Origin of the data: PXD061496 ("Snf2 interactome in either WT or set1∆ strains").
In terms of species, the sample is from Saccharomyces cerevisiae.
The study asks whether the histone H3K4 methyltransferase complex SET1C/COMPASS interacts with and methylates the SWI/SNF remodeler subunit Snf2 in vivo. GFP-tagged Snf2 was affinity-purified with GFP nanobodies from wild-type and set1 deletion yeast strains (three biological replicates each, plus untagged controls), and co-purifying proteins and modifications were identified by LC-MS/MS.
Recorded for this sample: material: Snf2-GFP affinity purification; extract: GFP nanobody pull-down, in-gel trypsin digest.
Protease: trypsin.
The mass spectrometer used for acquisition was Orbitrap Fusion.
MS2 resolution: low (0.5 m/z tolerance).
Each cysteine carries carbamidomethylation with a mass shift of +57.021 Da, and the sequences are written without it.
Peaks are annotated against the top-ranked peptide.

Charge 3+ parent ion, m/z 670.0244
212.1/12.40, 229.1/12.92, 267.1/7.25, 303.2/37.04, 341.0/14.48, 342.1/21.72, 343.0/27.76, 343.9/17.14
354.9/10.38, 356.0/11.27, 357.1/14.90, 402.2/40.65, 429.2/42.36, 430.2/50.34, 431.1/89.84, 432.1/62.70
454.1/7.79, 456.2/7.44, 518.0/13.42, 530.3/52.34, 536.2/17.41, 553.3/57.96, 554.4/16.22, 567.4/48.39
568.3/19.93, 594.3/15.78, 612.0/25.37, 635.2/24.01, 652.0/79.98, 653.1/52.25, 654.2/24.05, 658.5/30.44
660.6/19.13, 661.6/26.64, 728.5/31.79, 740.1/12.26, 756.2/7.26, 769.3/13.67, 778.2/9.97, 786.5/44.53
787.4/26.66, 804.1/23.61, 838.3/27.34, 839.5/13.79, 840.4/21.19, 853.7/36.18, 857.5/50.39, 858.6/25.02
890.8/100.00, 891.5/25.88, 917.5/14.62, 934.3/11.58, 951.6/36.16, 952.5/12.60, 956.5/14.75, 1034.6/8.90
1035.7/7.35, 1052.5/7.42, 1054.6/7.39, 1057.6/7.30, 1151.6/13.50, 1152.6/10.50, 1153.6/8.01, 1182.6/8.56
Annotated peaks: b2-NH3 = 212.1, b2 = 229.1, y2 = 303.2, y3 = 402.2, y7²⁺ = 429.2, b4 = 454.1, b10-H2O²⁺ = 518.0, y4 = 530.3, b5 = 553.3, b5 13C = 554.4, b11-H2O²⁺ = 567.4, b12²⁺ = 612.0, b6-NH3 = 635.2, y5 = 658.5, y13²⁺ = 728.5, b14²⁺ = 740.1, y14²⁺ = 778.2, y6 = 786.5, y6 13C = 787.4, b15²⁺ = 804.1, b8 = 838.3, b16²⁺ = 853.7, y7 = 857.5, y7 13C = 858.6, y16²⁺ = 890.8, b17²⁺ = 917.5, b9 = 951.6, b9 13C = 952.5, y8 = 956.5, b10-H2O = 1034.6, b10-H2O 13C = 1035.7, b10 = 1052.5, y9 = 1057.6, b11 = 1151.6, b11 13C = 1152.6
Candidate sequences:
1. NNPQVVN[Deamidated]AITVAQQQVQR (confidence 85%)
2. something unlisted (confidence 15%)
Calculated mass: 2007.0498 Da
Mass error: +0.8 ppm
Intensity explained: 57%
Cleavages seen: 13 of 17
Source protein: SWI/SNF chromatin-remodeling complex subunit SNF5 (SNF5, P18480)
Protein positions: 151-168
Species: Saccharomyces cerevisiae
Precursor neutral mass: 2007.051 Da